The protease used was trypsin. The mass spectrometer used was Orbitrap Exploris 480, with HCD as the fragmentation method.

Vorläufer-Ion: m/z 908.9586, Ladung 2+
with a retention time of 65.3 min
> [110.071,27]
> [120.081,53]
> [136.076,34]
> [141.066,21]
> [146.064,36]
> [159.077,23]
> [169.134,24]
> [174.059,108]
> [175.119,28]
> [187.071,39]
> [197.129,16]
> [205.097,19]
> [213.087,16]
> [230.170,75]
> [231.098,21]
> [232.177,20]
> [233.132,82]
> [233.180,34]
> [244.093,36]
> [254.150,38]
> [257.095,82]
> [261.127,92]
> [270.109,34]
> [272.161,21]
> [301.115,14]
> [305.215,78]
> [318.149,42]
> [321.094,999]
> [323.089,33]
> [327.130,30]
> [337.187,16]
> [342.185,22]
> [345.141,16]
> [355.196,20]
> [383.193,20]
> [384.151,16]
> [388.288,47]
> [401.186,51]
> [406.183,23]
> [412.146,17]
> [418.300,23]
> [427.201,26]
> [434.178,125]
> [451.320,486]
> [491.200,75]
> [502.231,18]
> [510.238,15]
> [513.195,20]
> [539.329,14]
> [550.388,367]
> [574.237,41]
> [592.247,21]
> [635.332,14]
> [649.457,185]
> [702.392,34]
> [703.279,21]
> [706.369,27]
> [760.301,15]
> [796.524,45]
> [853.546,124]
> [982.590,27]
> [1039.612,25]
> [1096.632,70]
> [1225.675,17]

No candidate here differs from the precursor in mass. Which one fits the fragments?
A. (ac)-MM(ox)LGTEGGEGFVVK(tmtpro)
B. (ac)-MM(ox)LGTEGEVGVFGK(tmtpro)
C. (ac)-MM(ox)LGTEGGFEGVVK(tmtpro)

Answer: A
Matched fragment ions of the b and y series: 14 for A, 9 for B and 12 for C.

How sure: good, 95%
Peak annotations:
m/z 120.081: immonium F
m/z 141.066: internal-GT-H2O
m/z 146.064: a1
m/z 159.077: internal-GT
m/z 174.059: b1
m/z 187.071: internal-EG
m/z 205.097: internal-GF
m/z 213.087: internal-TE-H2O
m/z 231.098: internal-TE
m/z 233.132: internal-M(ox)L-CO
m/z 244.093: internal-EGG
m/z 254.150: internal-LGT-H2O
m/z 257.095: b2-CH4SO
m/z 261.127: internal-M(ox)L
m/z 272.161: internal-LGT
m/z 301.115: internal-GGEG
m/z 305.215: intact tag
m/z 318.149: internal-M(ox)LG
m/z 321.094: b2
m/z 345.141: internal-GTEG
m/z 406.183: a3
m/z 427.201: b4-CH4SO
m/z 434.178: b3
m/z 451.320: y1
m/z 491.200: b4
m/z 550.388: y2
m/z 574.237: b5-H2O
m/z 592.247: b5
m/z 649.457: y3
m/z 703.279: b6-H2O
m/z 760.301: b7-H2O
m/z 796.524: y4
m/z 853.546: y5
m/z 982.590: y6
m/z 1039.612: y7
m/z 1096.632: y8
m/z 1225.675: y9